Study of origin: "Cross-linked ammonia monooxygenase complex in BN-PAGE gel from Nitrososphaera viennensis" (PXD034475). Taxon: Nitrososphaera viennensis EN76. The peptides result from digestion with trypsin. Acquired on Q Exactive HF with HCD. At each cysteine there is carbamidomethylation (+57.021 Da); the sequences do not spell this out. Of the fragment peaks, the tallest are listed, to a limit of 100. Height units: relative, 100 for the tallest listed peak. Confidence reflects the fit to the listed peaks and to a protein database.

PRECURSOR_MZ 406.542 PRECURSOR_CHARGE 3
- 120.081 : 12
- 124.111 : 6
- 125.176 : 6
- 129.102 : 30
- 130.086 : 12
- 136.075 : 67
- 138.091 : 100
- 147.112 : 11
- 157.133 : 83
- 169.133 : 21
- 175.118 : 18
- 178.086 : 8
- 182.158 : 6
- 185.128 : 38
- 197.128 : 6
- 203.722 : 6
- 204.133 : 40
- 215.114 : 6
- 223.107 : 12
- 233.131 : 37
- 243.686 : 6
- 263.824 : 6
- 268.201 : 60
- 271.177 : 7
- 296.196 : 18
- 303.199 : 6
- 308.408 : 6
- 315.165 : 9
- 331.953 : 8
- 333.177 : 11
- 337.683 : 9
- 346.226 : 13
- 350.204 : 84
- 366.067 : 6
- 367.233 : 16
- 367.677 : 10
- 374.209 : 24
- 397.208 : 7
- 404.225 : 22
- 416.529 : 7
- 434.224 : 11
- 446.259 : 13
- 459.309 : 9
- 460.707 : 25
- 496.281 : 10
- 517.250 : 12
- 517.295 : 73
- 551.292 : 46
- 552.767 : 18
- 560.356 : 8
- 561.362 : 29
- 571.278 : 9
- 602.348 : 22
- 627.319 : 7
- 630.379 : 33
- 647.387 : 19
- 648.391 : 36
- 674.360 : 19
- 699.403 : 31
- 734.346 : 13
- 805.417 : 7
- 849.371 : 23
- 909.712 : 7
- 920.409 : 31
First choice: LALADYHASEK
Certainty: 99%
Mods: none
Formula: C54H84N14O18
Matched intensity: 29%
Bond coverage: 8 of 10
Protein's organism: Nitrososphaera viennensis
Neutral mass: 1216.604 Da
Order taken from the database: A8-E10
Labelled peaks: y1-H2O = 129.102; y1-NH3 = 130.086; immonium Y = 136.075; y1 = 147.112; a2 = 157.133; b2 = 185.128; y6(2+) = 367.677; y4 = 434.224; y8(2+) = 460.707; y9(2+) = 517.250; y10(2+) = 552.767; y5 = 571.278; y6 = 734.346; y7 = 849.371; y8 = 920.409